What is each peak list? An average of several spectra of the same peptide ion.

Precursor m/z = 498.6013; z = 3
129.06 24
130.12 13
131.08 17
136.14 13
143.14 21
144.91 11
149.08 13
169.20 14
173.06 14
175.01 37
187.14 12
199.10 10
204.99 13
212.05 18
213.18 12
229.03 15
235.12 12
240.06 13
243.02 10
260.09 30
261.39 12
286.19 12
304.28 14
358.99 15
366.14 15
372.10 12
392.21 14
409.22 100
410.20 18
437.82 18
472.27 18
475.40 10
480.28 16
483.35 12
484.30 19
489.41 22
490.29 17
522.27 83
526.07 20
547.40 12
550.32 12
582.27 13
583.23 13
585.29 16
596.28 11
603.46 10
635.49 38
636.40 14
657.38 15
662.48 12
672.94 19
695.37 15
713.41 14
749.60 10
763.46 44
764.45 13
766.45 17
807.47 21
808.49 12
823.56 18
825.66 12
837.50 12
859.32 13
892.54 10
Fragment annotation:
m/z 175.01: y1
m/z 260.09: b2
m/z 366.14: b6++
m/z 372.10: b3-NH3
m/z 392.21: y3-NH3
m/z 409.22: y3
m/z 410.20: y3 isotope
m/z 522.27: y4
m/z 585.29: b5-H2O
m/z 635.49: y5
m/z 636.40: y5 isotope
m/z 763.46: y6
m/z 764.45: y6 isotope
m/z 859.32: b7
Assignment: MQETLQQILPHR
ID confidence: confident, 99%
Calculated mass: 1492.7820 Da | Stretches of unproven order: M1-Q2, E3-Q6, P10-H11

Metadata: The sample derives from Escherichia coli. Acquired with HCD fragmentation. Low-resolution MS/MS; allow 0.5 m/z on fragment masses.